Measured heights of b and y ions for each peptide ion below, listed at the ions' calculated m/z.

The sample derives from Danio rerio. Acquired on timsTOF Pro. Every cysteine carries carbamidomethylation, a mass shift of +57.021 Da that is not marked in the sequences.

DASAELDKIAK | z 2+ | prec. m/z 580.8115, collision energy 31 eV
187.071 14 b2
218.150 4 y2
274.103 19 b3
331.234 2 y3
345.140 6 b4
459.329 23 y4
474.183 15 b5
574.356 34 y5
587.267 7 b6
687.440 100 y6
702.294 13 b7
816.483 58 y7
830.389 13 b8
887.520 50 y8
943.473 15 b9
974.552 39 y9
1014.510 11 b10
1045.589 7 y10

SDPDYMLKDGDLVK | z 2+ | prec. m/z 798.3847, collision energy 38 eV
246.181 87 y2
359.265 83 y3
415.146 74 b4
474.292 35 y4
531.314 17 y5
578.209 100 b5
646.341 71 y6
709.250 28 b6
774.436 53 y7
822.334 41 b7
887.520 87 y8
1018.560 50 y9
1065.456 31 b9
1181.623 26 y10
1237.504 12 b11
1350.588 17 b12
1393.703 12 y12

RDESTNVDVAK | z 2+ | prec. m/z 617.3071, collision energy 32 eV
218.150 12 y2
272.135 27 b2
317.218 22 y3
401.178 23 b3
432.245 19 y4
488.210 23 b4
531.314 9 y5
589.258 31 b5
645.357 13 y6
703.301 60 b6
746.404 10 y7
802.369 29 b7
917.396 100 b8
962.479 5 y9
1016.464 36 b9
1077.506 5 y10
1087.501 11 b10

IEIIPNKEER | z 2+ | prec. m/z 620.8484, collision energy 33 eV
243.134 58 b2
304.162 55 y2
356.218 67 b3
433.204 15 y3
469.302 29 b4
561.299 25 y4
675.342 25 y5
772.395 100 y6
885.479 35 y7
937.535 4 b8
998.563 24 y8
1066.578 22 b9
1127.605 7 y9

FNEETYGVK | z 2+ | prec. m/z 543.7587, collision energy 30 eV
262.119 20 b2
303.203 46 y3
391.161 29 b3
466.266 36 y4
520.204 32 b4
567.314 100 y5
696.356 58 y6
825.399 36 y7
939.442 25 y8

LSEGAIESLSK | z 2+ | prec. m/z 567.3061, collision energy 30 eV
201.123 41 b2
234.145 29 y2
330.166 30 b3
347.229 52 y3
387.187 41 b4
434.261 73 y4
458.225 61 b5
563.304 99 y5
571.309 26 b6
676.388 87 y6
700.351 11 b7
747.425 47 y7
787.383 23 b8
804.446 74 y8
900.467 19 b9
933.489 100 y9
987.499 23 b10
1020.521 71 y10

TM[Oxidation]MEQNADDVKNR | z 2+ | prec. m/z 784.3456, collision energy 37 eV
417.257 45 y3
516.325 100 y4
637.232 68 b5
931.459 45 y8
1059.518 47 y9
1188.560 19 y10
1319.601 21 y11

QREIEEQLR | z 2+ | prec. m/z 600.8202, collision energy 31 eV
285.167 26 b2
288.203 39 y2
414.210 25 b3
416.262 62 y3
527.294 9 b4
545.304 100 y4
656.336 69 b5
674.347 61 y5
785.379 52 b6
787.431 18 y6
913.437 28 b7
916.473 31 y7
1026.521 10 b8